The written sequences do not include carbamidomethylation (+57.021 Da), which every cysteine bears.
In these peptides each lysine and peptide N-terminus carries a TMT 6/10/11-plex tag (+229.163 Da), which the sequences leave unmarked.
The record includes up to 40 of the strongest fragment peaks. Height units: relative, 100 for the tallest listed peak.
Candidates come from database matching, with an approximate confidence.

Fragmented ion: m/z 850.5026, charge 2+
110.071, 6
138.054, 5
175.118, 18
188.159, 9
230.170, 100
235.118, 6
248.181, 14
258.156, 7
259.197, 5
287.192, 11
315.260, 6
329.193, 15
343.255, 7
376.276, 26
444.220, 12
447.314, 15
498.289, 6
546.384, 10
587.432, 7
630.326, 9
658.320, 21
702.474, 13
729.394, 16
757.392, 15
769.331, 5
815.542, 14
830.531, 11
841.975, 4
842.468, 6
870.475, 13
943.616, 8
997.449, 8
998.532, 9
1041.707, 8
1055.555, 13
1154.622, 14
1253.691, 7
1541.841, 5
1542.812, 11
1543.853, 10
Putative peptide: GPNCVIQGVVAK
Est. probability: 0.99
Other possibilities: none found
Modified residues: only the fixed ones; Calculated monoisotopic mass: 1698.9857 Da; Precursor error: +2.9 ppm; Matched intensity: 64%; Bonds covered: 10 of 11; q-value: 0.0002; Precursor neutral mass: 1698.991 Da; Stretches of unproven order: P2-N3
Fragment ions: 230.17 -> tag ion | 376.28 -> y1 | 658.32 -> b4 | 729.39 -> a5 | 447.31 -> y2 | 757.39 -> b5 | 1154.62 -> b9 | 1055.56 -> b8 | 870.48 -> b6 | 702.47 -> y5 | 287.19 -> b1 | 830.53 -> y6 | 546.38 -> y3 | 998.53 -> b7 | 630.33 -> a4 | 943.62 -> y7 | 1253.69 -> b10 | 498.29 -> b3 | 259.20 -> a1

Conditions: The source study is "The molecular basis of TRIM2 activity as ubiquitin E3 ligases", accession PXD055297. Species listed for the study: Homo sapiens and Mus musculus. Experimental condition: method: TMT isobaric labelling, high pH reversed-phase fractionation, nanoLC-MS/MS DDA; fraction: fraction 3. Digestion: trypsin. Method used for fragmentation: HCD.